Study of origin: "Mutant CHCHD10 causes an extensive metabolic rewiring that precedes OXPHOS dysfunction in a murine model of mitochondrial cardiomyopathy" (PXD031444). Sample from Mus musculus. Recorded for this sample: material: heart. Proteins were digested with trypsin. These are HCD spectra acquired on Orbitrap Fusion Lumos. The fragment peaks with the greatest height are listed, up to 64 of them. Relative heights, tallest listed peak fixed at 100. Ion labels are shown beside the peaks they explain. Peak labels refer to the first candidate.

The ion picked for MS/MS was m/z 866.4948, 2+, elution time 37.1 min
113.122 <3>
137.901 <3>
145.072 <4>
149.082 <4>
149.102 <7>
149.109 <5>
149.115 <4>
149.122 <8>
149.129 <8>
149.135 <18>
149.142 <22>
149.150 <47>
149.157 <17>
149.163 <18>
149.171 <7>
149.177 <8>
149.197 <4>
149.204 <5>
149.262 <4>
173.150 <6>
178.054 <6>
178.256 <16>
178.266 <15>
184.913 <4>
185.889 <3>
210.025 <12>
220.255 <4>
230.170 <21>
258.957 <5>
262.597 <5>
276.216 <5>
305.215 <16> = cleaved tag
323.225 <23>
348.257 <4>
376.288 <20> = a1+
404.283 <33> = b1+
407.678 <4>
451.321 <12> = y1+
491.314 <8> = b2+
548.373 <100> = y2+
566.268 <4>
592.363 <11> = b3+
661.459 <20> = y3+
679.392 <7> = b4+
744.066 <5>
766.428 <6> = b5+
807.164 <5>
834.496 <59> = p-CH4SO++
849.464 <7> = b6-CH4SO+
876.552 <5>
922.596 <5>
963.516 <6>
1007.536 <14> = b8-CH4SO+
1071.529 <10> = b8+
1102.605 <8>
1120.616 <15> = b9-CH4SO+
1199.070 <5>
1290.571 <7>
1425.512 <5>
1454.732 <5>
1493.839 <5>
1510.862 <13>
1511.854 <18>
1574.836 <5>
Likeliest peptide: [TMTpro]-VSTSSM[Oxidation]GTLPK[TMTpro] (prob. 0.99)
Molecular formula: C62[13C]14H132N14[15N]4O24S | Explained intensity: 44% | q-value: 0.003 | Peptide ends: one end was not made by the enzyme